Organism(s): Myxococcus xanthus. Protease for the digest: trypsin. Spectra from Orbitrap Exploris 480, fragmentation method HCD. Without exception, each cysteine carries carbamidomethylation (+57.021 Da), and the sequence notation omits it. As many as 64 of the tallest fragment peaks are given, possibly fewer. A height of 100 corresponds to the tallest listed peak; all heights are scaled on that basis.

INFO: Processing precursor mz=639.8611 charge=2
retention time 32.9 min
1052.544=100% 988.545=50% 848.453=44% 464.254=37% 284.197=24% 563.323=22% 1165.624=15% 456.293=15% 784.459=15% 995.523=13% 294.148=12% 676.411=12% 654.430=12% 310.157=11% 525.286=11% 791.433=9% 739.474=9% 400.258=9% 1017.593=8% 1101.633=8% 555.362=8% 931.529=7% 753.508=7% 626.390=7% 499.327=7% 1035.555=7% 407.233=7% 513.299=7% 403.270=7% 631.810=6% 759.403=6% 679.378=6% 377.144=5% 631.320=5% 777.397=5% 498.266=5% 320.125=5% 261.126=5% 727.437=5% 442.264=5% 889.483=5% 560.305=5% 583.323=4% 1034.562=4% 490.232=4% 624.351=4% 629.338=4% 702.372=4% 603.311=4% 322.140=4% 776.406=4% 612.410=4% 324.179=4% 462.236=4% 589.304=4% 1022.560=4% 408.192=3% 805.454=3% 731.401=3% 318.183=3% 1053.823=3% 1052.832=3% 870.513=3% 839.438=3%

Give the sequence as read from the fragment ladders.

Taking the precursor at m/z 639.8611 with its charge of 2+, we get a neutral mass of 1277.708 Da.

y series, reading in from the C-terminus, initial value water plus a proton (19.018):
y2 294.148: +275.130 = possibly F + Q, or K + M(+15.99)
y3 407.233: +113.085 = L/I
y4 464.254: +57.021 = G
y5 563.323: +99.069 = V
y6 676.411: +113.088 = L/I
y7 791.433: +115.022 = D
y8 848.453: +57.020 = G
y9 995.523: +147.070 = F
y10 1052.544: +57.021 = G
y11 1165.624: +113.080 = L/I
The gap from the last y ion to the whole peptide (MH+) is 113.09, which corresponds to L/I

In the b series, reading runs from the N-terminus and begins at a proton (1.007):
b? 284.197: +283.190 = unidentified residues
b? 603.311: +319.114 = unidentified residues

Combined: LLGFGDLVGL<275.130>. These steps give only the mass of each gap. Leu and Ile weigh the same, so both are written L.

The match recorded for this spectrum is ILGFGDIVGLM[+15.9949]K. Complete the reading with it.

The gap of 275.130 is M[+15.9949]K, calculated 275.130.
Total: 1277.705 Da calculated, 1277.708 Da from the precursor.

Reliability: 99%
Ion assignments: 1052.544 y10 | 988.545 y10-CH4SO | 848.453 y8 | 464.254 y4 | 284.197 b3 | 563.323 y5 | 1165.624 y11 | 784.459 y8-CH4SO | 995.523 y9 | 294.148 y2 | 676.411 y6 | 791.433 y7 | 400.258 y4-CH4SO | 1101.633 y11-CH4SO | 931.529 y9-CH4SO | 499.327 y5-CH4SO | 407.233 y3 | 377.144 internal-GFGD | 498.266 y9^2 | 320.125 internal-FGD | 727.437 y7-CH4SO | 583.323 y11^2 | 603.311 b6 | 612.410 y6-CH4SO | 318.183 internal-LGF
Looks chimeric with: LM[+15.9949]FMILAPTPK (2+, m/z 639.36): 261.126 b2 | 408.192 b3 | 442.264 y4 | 626.390 y6 | 739.474 y7 | 870.513 y8